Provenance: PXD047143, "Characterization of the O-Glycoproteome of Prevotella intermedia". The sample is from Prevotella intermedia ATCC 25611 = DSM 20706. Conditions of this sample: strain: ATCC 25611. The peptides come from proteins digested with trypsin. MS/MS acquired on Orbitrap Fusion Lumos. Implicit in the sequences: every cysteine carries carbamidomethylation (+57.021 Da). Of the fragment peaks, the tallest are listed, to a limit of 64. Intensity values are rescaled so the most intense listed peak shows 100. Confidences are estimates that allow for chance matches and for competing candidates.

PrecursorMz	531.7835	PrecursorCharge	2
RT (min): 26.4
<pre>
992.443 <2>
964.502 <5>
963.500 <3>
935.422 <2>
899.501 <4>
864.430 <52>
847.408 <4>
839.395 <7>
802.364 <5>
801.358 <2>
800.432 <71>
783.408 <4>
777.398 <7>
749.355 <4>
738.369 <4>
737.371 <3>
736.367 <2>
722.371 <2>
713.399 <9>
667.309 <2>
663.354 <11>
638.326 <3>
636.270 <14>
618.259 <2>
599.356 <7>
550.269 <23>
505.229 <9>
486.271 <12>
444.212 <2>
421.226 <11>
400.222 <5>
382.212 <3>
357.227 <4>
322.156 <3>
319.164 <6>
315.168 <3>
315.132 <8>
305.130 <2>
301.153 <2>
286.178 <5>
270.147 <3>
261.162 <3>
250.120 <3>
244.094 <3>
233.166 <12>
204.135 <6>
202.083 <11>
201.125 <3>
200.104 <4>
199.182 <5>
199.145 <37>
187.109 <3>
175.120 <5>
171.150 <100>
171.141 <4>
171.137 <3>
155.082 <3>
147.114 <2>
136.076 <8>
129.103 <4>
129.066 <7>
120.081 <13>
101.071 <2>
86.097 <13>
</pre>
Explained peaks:
y1 +R 175.120
y2 +M(+15.99) 322.156
y3 +V 421.226
y4 +E 550.269
y5 +I 663.354
y6 +N 777.398
y7 +S 864.430
y8 +V 963.500
b2 +VV 199.145
b3 +S 286.178
b4 +N 400.222
y2-NH3 305.130
y3-CH4SO 357.227
y4-CH4SO 486.271
y5-CH4SO 599.356
y6-CH4SO 713.399
y7-CH4SO 800.432
y7-NH3 847.408
y8-CH4SO 899.501
b4-H2O 382.212
a2 171.150
int(VS) 187.109
int(SN) 202.083
int(VSN) 301.153
int(SNI) 315.168
int(SNIE) 444.212
imm. L/I 86.097
Best hit: VVSNIEVM(+15.99)R (confidence 99%)
Mods: oxidation on M8 | Chemical formula: C44H79N13O15S | Theoretical neutral mass: 1061.5539 Da | Precursor error: -1.4 ppm | Backbone bonds with an ion: 8 of 8 | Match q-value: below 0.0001